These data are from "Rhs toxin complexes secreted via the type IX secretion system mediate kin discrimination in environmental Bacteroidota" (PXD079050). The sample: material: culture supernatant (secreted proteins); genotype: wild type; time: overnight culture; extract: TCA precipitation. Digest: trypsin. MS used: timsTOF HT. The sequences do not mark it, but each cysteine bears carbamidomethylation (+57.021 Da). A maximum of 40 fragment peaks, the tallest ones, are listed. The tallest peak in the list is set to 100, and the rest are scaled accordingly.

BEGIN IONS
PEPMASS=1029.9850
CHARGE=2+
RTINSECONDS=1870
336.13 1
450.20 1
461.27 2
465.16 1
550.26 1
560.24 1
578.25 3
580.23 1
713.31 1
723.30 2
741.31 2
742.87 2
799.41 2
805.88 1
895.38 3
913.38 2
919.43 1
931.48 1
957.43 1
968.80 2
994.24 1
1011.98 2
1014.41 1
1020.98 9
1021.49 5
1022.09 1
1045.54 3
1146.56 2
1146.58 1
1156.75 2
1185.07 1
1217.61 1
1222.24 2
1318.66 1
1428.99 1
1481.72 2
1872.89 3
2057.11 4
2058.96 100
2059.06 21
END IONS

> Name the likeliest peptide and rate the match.
EGYDIYTATNGNEGIDKAK, probability 0.99

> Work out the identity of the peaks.
* 461.27 = y4
* 931.48 = y9
* 1045.54 = y10
* 1146.58 = y11
* 1217.61 = y12
* 1318.66 = y13
* 1481.72 = y14
* 1872.89 = y17
* 465.16 = b4
* 578.25 = b5
* 741.31 = b6
* 913.38 = b8
* 560.24 = b5-H2O
* 723.30 = b6-H2O
* 895.38 = b8-H2O
* 713.31 = a6
* 1020.98 = precursor-H2O++
* 2058.96 = precursor

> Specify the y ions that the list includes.
y4, y9, y10, y11, y12, y13, y14 and y17.